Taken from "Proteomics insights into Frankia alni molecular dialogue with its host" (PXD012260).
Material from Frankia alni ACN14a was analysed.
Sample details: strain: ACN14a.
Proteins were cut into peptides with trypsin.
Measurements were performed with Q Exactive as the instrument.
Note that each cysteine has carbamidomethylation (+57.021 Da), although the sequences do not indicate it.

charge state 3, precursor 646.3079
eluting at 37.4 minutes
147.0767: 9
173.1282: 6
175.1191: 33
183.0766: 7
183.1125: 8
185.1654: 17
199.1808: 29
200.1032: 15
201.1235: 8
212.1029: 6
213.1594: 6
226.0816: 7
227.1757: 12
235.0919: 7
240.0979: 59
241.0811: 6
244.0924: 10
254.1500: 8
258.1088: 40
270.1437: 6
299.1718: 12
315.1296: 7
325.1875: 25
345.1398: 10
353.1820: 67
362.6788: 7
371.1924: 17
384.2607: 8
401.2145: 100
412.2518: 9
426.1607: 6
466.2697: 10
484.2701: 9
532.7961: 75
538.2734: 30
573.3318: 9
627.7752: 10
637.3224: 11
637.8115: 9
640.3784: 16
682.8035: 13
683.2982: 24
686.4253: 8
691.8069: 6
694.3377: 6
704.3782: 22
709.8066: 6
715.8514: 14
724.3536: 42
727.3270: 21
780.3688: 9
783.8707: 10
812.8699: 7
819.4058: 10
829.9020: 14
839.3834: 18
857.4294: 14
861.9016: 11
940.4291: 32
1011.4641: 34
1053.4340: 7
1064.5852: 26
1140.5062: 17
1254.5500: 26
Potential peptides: {"EQLLAQNEATDWHPER": "confident, 99%"}
Mods: none | Elemental formula: C83H125N25O29 | Calculated monoisotopic mass: 1935.9075 Da | Precursor mass error: -2.9 ppm | Share of listed intensity explained: 61% | Bonds covered: 13 of 15 | From protein: Isoleucine--tRNA ligase (ileS, Q0RNN0) | Species: Frankia alni | Order taken from the database: E1-Q2, P14-E15
Marked peaks:
147.0767: 9 <none>
173.1282: 6 <none>
175.1191: 33 <y1>
183.0766: 7 <none>
183.1125: 8 <none>
185.1654: 17 <none>
199.1808: 29 <int LL-CO>
200.1032: 15 <int AQ>
201.1235: 8 <none>
212.1029: 6 <none>
213.1594: 6 <none>
226.0816: 7 <int NE-H2O>
227.1757: 12 <int LL>
235.0919: 7 <none>
240.0979: 59 <b2-H2O>
241.0811: 6 <b2-NH3>
244.0924: 10 <int NE>
254.1500: 8 <none>
258.1088: 40 <b2>
270.1437: 6 <none>
299.1718: 12 <none>
315.1296: 7 <int NEA>
325.1875: 25 <none>
345.1398: 10 <none>
353.1820: 67 <b3-H2O>
362.6788: 7 <y5 2+>
371.1924: 17 <b3>
384.2607: 8 <none>
401.2145: 100 <y3>
412.2518: 9 <none>
426.1607: 6 <none>
466.2697: 10 <b4-H2O>
484.2701: 9 <none>
532.7961: 75 <none>
538.2734: 30 <y4>
573.3318: 9 <none>
627.7752: 10 <y10 2+>
637.3224: 11 <none>
637.8115: 9 <none>
640.3784: 16 <none>
682.8035: 13 <y11-H2O 2+>
683.2982: 24 <y11-NH3 2+>
686.4253: 8 <none>
691.8069: 6 <y11 2+>
694.3377: 6 <none>
704.3782: 22 <none>
709.8066: 6 <none>
715.8514: 14 <none>
724.3536: 42 <y5>
727.3270: 21 <y12 2+>
780.3688: 9 <none>
783.8707: 10 <y13 2+>
812.8699: 7 <none>
819.4058: 10 <none>
829.9020: 14 <none>
839.3834: 18 <y6>
857.4294: 14 <none>
861.9016: 11 <none>
940.4291: 32 <y7>
1011.4641: 34 <y8>
1053.4340: 7 <none>
1064.5852: 26 <none>
1140.5062: 17 <y9>
1254.5500: 26 <y10>